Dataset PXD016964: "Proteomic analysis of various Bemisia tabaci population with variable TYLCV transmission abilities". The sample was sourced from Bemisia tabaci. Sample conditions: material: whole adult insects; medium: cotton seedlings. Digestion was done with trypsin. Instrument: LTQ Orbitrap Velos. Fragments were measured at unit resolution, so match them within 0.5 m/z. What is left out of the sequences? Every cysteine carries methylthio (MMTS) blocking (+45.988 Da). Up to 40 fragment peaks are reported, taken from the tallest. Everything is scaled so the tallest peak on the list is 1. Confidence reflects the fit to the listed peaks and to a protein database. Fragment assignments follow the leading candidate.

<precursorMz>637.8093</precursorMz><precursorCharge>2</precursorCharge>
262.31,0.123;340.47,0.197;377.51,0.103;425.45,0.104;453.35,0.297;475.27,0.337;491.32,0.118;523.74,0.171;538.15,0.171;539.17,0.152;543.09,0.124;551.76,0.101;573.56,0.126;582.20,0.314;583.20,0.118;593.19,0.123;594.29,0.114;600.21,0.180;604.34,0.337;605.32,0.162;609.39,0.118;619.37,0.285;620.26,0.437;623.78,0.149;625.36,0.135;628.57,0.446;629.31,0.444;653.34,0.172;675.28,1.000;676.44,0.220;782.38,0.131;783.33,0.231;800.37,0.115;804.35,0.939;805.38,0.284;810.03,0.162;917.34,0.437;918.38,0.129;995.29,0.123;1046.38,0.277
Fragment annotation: 262.31 y2 +DK | 475.27 y4 +NV | 604.34 y5 +E | 675.28 y6 +A | 804.35 y7 +E | 917.34 y8 +L | 1046.38 y9 +E | 523.74 y9²⁺ | 573.56 y10²⁺ +V | 600.21 b5 | 800.37 b7 +AE | 453.35 b4-H2O | 582.20 b5-H2O | 653.34 b6-H2O | 782.38 b7-H2O | 995.29 b9-H2O | 628.57 prec-H2O²⁺ | 583.20 b5-H2O isotope | 605.32 y5 isotope | 676.44 y6 isotope | 805.38 y7 isotope | 918.38 y8 isotope
Sequence: EVELEAENVDK
Conf.: near certain
Theoretical neutral mass: 1273.6038 Da; Error: +0.2 ppm; Bonds covered: 8 of 10; Species: Bemisia tabaci; Measured neutral mass: 1273.604 Da; Residues the ladder does not order: N8-V9, D10-K11